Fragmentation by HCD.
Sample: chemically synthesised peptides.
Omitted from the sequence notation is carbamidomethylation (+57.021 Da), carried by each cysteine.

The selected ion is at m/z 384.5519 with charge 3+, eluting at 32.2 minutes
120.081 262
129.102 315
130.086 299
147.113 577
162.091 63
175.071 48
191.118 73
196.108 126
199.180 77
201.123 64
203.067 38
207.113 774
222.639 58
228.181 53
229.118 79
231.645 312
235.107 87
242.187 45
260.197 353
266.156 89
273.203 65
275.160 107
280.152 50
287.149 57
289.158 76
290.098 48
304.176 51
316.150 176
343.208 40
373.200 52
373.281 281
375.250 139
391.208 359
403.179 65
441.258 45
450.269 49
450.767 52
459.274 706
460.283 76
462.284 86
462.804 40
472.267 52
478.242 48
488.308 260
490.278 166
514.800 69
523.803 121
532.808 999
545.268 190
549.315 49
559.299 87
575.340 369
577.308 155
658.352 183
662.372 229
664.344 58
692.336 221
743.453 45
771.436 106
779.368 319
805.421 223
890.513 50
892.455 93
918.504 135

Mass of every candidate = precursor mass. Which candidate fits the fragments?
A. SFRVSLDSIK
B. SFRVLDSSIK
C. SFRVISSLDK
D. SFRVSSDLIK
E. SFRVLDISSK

The answer is D. Matched fragment ions of the b and y series: 14 for A, 11 for B, 9 for C, 17 for D and 9 for E.

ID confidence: 99%
What each peak is: 120.08: imm F, 129.10: y1-H2O, 130.09: y1-NH3, 147.11: y1, 175.07: int(SS), 196.11: b3++, 201.12: int(DL-CO), 203.07: int(SD), 207.11: a2, 229.12: int(DL), 235.11: b2, 242.19: y2-H2O, 260.20: y2, 280.15: b5-H2O++, 289.16: b5++, 290.10: int(SSD), 304.18: int(FR), 316.15: int(SDL), 343.21: int(RVS), 373.20: b3-H2O, 373.28: y3, 391.21: b3, 403.18: int(SSDL), 450.27: y8-H2O++, 450.77: y8-H2O++ M+1, 459.27: y8++, 462.28: a4, 472.27: b4-H2O, 488.31: y4, 490.28: b4, 523.80: y9-H2O++, 532.81: y9++, 549.32: a5, 559.30: b5-H2O, 575.34: y5, 577.31: b5, 662.37: y6, 664.34: b6, 779.37: b7, 892.46: b8